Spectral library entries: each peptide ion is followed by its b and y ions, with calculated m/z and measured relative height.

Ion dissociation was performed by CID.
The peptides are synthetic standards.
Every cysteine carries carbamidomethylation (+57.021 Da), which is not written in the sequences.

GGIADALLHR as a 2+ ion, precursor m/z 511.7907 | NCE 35
175.1190;160 (y1)
228.1343;240 (b3)
299.1714;180 (b4)
305.1952;50 (y5 2+)
312.1779;480 (y2)
362.7086;90 (y6 2+)
398.2272;559 (y7 2+)
414.1983;170 (b5)
424.7349;30 (b9 2+)
425.2619;689 (y3)
454.7693;280 (y8 2+)
483.2800;140 (y9 2+)
485.2354;160 (b6)
538.3460;480 (y4)
598.3195;180 (b7)
609.3831;779 (y5)
711.4036;170 (b8)
724.4100;999 (y6)
795.4471;629 (y7)
848.4625;320 (b9)

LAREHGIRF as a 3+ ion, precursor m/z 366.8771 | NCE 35
185.1284;10 (b2)
304.1692;250 (b5 2+)
315.1795;40 (y5 2+)
322.1874;20 (y2)
332.6799;50 (b6 2+)
341.2296;10 (b3)
435.2714;50 (y3)
457.7514;110 (y7 2+)
467.2725;10 (b8 2+)
470.2722;20 (b4)
492.2929;260 (y4)
493.2700;999 (y8 2+)

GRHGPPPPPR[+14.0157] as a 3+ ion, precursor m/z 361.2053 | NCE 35
189.1346;10 (y1)
204.6087;20 (b4 2+)
240.6501;40 (y4 2+)
253.1351;440 (b5 2+)
286.1874;20 (y2)
289.1765;150 (y5 2+)
301.6615;999 (b6 2+)
337.7029;120 (y6 2+)
350.1879;280 (b7 2+)
351.1888;40 (b3)
383.2401;220 (y3)
398.7143;20 (b8 2+)
408.2102;150 (b4)
480.2929;470 (y4)
505.2630;70 (b5)
577.3456;250 (y5)

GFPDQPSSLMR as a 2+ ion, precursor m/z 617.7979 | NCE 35
506.2755;20 (y4)
515.7529;999 (y9 2+)
545.2354;50 (b5)
690.3604;120 (y6)
818.4189;20 (y7)
933.4459;20 (y8)
1030.4987;40 (y9)

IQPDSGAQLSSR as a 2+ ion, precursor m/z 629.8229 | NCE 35
242.1499;180 (b2)
349.1830;10 (y3)
509.2516;519 (y10 2+)
573.2809;20 (y11 2+)
590.3256;10 (y5)
718.3842;10 (y7)
805.4163;30 (y8)
910.4629;10 (b9)
1017.4960;999 (y10)

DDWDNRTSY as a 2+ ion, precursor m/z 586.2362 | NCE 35
182.0812;240 (y1)
231.0612;90 (b2)
269.1132;270 (y2)
370.1609;120 (y3)
417.1405;160 (b3)
452.1832;30 (b7 2+)
471.2092;999 (y7 2+)
495.6992;340 (b8 2+)
526.2620;130 (y4)
528.7227;70 (y8 2+)
532.1674;160 (b4)
640.3049;300 (y5)
646.2103;60 (b5)
755.3318;599 (y6)
802.3115;260 (b6)
903.3591;440 (b7)
941.4112;190 (y7)
990.3912;839 (b8)

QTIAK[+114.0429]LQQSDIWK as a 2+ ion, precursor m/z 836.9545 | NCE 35
333.1921;340 (y2)
343.1976;30 (b3)
414.2347;60 (b4)
446.2762;220 (y3)
449.2613;10 (b7 2+)
561.3031;250 (y4)
614.3200;20 (b10 2+)
630.3408;270 (y9 2+)
648.3351;480 (y5)
656.3726;120 (b5)
665.8593;390 (y10 2+)
670.8621;60 (b11 2+)
722.4014;330 (y11 2+)
763.9017;90 (b12 2+)
769.4567;140 (b6)
772.9252;140 (y12 2+)
776.3937;549 (y6)
897.5153;110 (b7)
904.4523;659 (y7)
1017.5364;999 (y8)
1025.5739;80 (b8)
1112.6058;70 (b9)
1227.6328;50 (b10)
1259.6743;240 (y9)
1330.7114;180 (y10)
1340.7168;140 (b11)
1443.7954;40 (y11)
1526.7961;60 (b12)

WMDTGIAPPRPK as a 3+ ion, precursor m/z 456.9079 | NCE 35
244.1656;10 (y2)
297.6897;999 (y5 2+)
318.1271;100 (b2)
333.2083;340 (y6 2+)
389.7503;30 (y7 2+)
400.2667;20 (y3)
418.2610;100 (y8 2+)
433.1540;20 (b3)
468.7849;220 (y9 2+)
497.3195;320 (y4)
526.2984;939 (y10 2+)
591.2231;50 (b5)
591.8186;899 (y11 2+)
594.3722;969 (y5)
611.8055;40 (b11 2+)
665.4093;160 (y6)
704.3073;180 (b6)
775.3444;70 (b7)

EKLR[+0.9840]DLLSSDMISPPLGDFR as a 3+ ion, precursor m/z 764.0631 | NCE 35
247.6215;10 (y4 2+)
304.1635;20 (y5 2+)
322.1874;170 (y2)
352.6899;40 (y6 2+)
371.2289;20 (b3)
401.2163;480 (y7 2+)
435.2582;20 (b7 2+)
437.2143;30 (y3)
444.7323;110 (y8 2+)
478.7742;20 (b8 2+)
494.2358;130 (y4)
501.2744;60 (y9 2+)
522.2902;50 (b9 2+)
528.3140;80 (b4)
566.7946;40 (y10 2+)
579.8037;310 (b10 2+)
607.3198;130 (y5)
624.3081;90 (y11 2+)
643.3409;60 (b5)
645.3239;190 (b11 2+)
667.8241;280 (y12 2+)
701.8660;370 (b12 2+)
704.3726;290 (y6)
711.3401;190 (y13 2+)
745.3820;999 (b13 2+)
756.4250;30 (b6)
767.8821;20 (y14 2+)
793.9084;90 (b14 2+)
801.4254;779 (y7)
824.4242;120 (y15 2+)
869.5091;160 (b7)
881.9376;130 (y16 2+)
888.4574;919 (y8)
898.9767;100 (b16 2+)
927.4875;70 (b17 2+)
956.5411;70 (b8)
960.4802;60 (y17 2+)
985.0010;140 (b18 2+)
1001.5414;180 (y9)
1017.0222;100 (y18 2+)
1043.5731;40 (b9)
1058.5352;80 (b19 2+)
1081.0697;90 (y19 2+)
1132.5819;60 (y10)
1158.6001;40 (b10)
1289.6406;80 (b11)
1402.7246;90 (b12)
1489.7567;100 (b13)

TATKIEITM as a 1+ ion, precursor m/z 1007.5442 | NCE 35
402.2347;50 (b4)
515.3188;250 (b5)
644.3614;270 (b6)
734.4117;50 (y6)
757.4454;999 (b7)
835.4594;90 (y7)
858.4931;569 (b8)

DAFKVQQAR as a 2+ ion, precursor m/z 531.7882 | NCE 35
175.1190;30 (y1)
187.0713;30 (b2)
231.6210;20 (b4 2+)
246.1561;50 (y2)
334.1397;90 (b3)
365.2219;340 (y6 2+)
374.2146;110 (y3)
409.2138;10 (b7 2+)
438.7561;579 (y7 2+)
462.2347;70 (b4)
474.2747;669 (y8 2+)
502.2732;679 (y4)
561.3031;190 (b5)
601.3416;999 (y5)
689.3617;30 (b6)
729.4366;280 (y6)
817.4203;30 (b7)
876.5050;50 (y7)
888.4574;20 (b8)

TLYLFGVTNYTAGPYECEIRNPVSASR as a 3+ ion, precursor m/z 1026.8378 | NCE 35
378.2024;50 (b3)
420.2201;10 (y4)
443.7463;30 (y8 2+)
491.2864;50 (b4)
500.2883;10 (y9 2+)
564.8096;40 (y10 2+)
616.3413;20 (y6)
638.3548;50 (b5)
644.8250;40 (y11 2+)
695.3763;50 (b6)
709.3463;30 (y12 2+)
730.3842;40 (y7)
790.8779;20 (y13 2+)
794.4447;140 (b7)
839.4043;200 (y14 2+)
867.9150;599 (y15 2+)
886.4854;10 (y8)
895.4924;70 (b8)
903.4336;270 (y16 2+)
953.9575;400 (y17 2+)
999.5694;90 (y9)
1009.5353;210 (b9)
1035.4891;100 (y18 2+)
1092.5106;330 (y19 2+)
1143.0344;999 (y20 2+)
1172.5986;90 (b10)
1175.0646;50 (b20 2+)
1192.5686;190 (y21 2+)
1221.0793;789 (y22 2+)
1232.0861;20 (b21 2+)
1273.6464;60 (b11)
1288.6427;40 (y11)
1294.6135;589 (y23 2+)
1330.1467;20 (b23 2+)
1344.6835;80 (b12)
1351.1555;170 (y24 2+)
1373.6627;10 (b24 2+)
1401.7048;40 (b13)
1409.1813;20 (b25 2+)
1417.6852;10 (y12)
1432.6873;120 (y25 2+)
1452.6973;70 (b26 2+)

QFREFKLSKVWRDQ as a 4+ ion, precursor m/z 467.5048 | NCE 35
147.0764;20 (y1)
216.6213;10 (b3 2+)
276.1343;10 (b2)
344.5259;10 (y8 3+)
352.1797;110 (y5 2+)
387.2242;20 (y9 3+)
388.8890;20 (b9 3+)
416.2272;360 (y6 2+)
418.2045;70 (y3)
418.7243;30 (b6 2+)
421.9118;40 (b10 3+)
436.2471;999 (y10 3+)
516.2853;180 (y8 2+)
518.7823;20 (b8 2+)
531.2950;40 (y12 3+)
535.9719;40 (b12 3+)
561.2780;170 (b4)
574.3143;270 (b13 3+)
580.3328;140 (y9 2+)
582.8298;50 (b9 2+)
604.2838;270 (y4)
703.3522;70 (y5)